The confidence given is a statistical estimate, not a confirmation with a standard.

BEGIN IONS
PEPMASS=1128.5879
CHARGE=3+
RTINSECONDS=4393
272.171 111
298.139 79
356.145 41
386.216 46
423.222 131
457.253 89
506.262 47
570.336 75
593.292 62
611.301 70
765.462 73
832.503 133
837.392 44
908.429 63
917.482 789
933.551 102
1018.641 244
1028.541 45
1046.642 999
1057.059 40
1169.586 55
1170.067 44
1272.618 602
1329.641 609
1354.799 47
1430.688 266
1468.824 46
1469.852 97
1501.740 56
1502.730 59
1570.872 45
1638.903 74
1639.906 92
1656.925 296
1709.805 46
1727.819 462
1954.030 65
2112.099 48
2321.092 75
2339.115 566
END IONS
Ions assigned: 272.171 y(2), 386.216 y(3), 457.253 y(4), 570.336 y(5), 917.482 y(8), 1272.618 y(11), 1329.641 y(12), 1430.688 y(13), 1501.740 y(14), 1727.819 y(16), 765.462 b(7), 933.551 b(9), 1046.642 b(10), 1656.925 b(16), 1709.805 y(16)-H2O, 2321.092 y(22)-NH3, 1638.903 b(16)-H2O, 1639.906 b(16)-NH3, 1018.641 a(10), 298.139 internal PEA, 356.145 internal PEE, 423.222 internal PPLD, 611.301 internal PPLDTS
Candidate: TLPSRPLPALPPLDTSPEATGPEEPSYIANPR
How sure: probable
Mods: none; Elemental formula: C151H239N39O49; Monoisotopic mass: 3382.7409 Da; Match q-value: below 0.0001; Taxon: Sordaria macrospora; Residues the ladder does not order: T1-L7, P8-A9, P11-S16, P17-E18, P22-E24, P25-Y27, P31-R32

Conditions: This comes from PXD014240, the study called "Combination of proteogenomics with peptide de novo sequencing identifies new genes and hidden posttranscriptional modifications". Taxonomy: Sordaria macrospora. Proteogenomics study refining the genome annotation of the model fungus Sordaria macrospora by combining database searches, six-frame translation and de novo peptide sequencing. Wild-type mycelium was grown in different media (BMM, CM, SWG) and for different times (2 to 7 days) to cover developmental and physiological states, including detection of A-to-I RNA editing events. Sample conditions: strain: R19027 (wild type); genotype: wild type; genome: PRJNA391581; material: mycelium; time: 7 days; medium: BMM liquid medium; method: trypsin digestion, pH 8. Digestion of the proteins employed trypsin.